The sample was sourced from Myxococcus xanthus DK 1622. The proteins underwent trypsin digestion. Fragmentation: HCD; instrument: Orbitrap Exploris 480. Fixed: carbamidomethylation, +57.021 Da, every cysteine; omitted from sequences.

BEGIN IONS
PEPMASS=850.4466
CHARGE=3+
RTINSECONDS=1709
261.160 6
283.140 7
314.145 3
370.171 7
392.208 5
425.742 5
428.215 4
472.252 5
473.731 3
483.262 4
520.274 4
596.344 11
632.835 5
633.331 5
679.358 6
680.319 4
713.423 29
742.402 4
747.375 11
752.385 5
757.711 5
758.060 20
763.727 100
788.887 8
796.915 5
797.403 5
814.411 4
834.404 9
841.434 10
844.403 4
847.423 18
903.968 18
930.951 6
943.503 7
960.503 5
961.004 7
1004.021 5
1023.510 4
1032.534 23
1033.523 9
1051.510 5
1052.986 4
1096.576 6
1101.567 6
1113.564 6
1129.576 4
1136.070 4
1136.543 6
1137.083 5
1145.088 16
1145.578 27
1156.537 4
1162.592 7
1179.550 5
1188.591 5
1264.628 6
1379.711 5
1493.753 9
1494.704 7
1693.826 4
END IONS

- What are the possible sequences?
  FLPQGSIITVNDGDEIHPGEVIAK
Posterior probability: 99%

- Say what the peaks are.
  713.423,y7+
425.742,y8++
1264.628,y12+
632.835,y12++
747.375,y14++
796.915,y15++
1693.826,y16+
847.423,y16++
903.968,y17++
960.503,y18++
1004.021,y19++
1032.534,y20++
1096.576,y21++
1145.088,y22++
763.727,y22+++
261.160,b2+
1023.510,y20-H2O++
1136.070,y22-H2O++
1051.510,b20-H2O++
283.140,internal PQG
370.171,internal PQGS
596.344,internal PQGSII
633.331,y12++ iso1
961.004,y18++ iso1